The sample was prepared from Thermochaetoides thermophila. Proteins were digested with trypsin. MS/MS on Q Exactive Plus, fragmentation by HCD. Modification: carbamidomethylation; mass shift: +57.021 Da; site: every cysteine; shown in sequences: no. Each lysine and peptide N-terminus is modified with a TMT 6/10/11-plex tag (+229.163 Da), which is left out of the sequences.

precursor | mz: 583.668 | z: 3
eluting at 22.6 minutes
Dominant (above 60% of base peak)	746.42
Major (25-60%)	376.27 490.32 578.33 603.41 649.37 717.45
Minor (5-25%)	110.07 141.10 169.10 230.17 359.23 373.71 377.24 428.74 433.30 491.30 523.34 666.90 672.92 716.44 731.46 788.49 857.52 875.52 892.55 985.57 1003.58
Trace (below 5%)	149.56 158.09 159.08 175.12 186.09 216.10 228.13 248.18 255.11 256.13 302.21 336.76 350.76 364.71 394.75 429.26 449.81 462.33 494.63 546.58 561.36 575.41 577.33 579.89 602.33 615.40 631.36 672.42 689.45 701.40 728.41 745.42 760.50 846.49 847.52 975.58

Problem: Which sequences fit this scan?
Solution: FIINASQPASDK, 0.99

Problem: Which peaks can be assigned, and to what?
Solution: 376.27 y1, 491.30 y2, 578.33 y3, 649.37 y4, 746.42 y5, 373.71 y5++, 377.24 b1, 490.32 b2, 603.41 b3, 717.45 b4, 788.49 b5, 875.52 b6, 1003.58 b7, 631.36 y4-H2O, 728.41 y5-H2O, 364.71 y5-H2O++, 428.74 y6-H2O++, 985.57 b7-H2O, 462.33 a2, 575.41 a3, 689.45 a4, 847.52 a6, 975.58 a7, 141.10 PA-CO internal, 158.09 NA-CO internal, 159.08 AS internal, 169.10 PA internal, 186.09 NA internal, 216.10 SQ internal, 228.13 IN internal, 256.13 PAS internal, 230.17 cleaved tag

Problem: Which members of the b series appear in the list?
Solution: b1, b2, b3, b4, b5, b6 and b7.

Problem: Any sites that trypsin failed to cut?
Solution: No.